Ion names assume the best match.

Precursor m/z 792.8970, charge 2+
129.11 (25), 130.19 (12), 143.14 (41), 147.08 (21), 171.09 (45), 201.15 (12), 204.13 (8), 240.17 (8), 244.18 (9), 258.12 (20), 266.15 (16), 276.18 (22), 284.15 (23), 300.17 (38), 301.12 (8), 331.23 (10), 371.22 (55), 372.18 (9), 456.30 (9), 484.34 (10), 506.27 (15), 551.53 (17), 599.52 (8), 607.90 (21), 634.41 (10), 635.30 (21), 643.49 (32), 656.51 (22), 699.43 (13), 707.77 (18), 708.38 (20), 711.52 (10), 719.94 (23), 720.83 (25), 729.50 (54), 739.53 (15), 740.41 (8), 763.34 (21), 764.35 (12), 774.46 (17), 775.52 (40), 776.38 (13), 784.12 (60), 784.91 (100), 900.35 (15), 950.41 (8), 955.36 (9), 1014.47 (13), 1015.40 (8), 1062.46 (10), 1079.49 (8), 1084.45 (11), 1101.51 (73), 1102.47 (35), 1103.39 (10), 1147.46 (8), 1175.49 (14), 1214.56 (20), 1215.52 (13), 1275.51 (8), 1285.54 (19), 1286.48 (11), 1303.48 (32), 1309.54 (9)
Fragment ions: 147.08 y1, 276.18 y2, 506.27 y4, 635.30 y5, 763.34 y6, 900.35 y7, 1014.47 y8, 1101.51 y9, 551.53 y9^2+, 1214.56 y10, 607.90 y10^2+, 1285.54 y11, 643.49 y11^2+, 707.77 y12^2+, 171.09 b2, 300.17 b3, 371.22 b4, 484.34 b5, 950.41 b9, 1079.49 b10, 1309.54 b12, 719.94 b13^2+, 129.11 y1-H2O, 258.12 y2-H2O, 1084.45 y9-NH3, 1062.46 b10-NH3, 143.14 a2, 456.30 a5, 784.12 precursor-H2O^2+, 372.18 b4 isotope, 764.35 y6 isotope, 1015.40 y8 isotope, 1102.47 y9 isotope, 1215.52 y10 isotope, 1286.48 y11 isotope
Assignment: GLEAISNHKETEEK
Confidence: 0.99
PTMs: none | Chemical formula: C66H109N19O26 | Theoretical neutral mass: 1583.7791 Da | Share of listed intensity explained: 59% | Bond coverage: 11 of 13 | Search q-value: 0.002 | Source protein: SPARC-like protein 1 (SPARCL1, Q14515) | Observed mass: 1583.779 Da | Peptide ends: one end was not made by the enzyme

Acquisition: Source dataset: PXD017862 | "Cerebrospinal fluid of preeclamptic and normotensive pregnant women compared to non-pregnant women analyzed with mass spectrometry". The analysed material came from Homo sapiens. Sample details: material: cerebrospinal fluid; clinical group: non-pregnant. Enzymatic digestion was performed using trypsin. The instrument was Orbitrap Fusion Lumos, and the fragmentation method was HCD. Fragment m/z values are accurate only to about 0.5.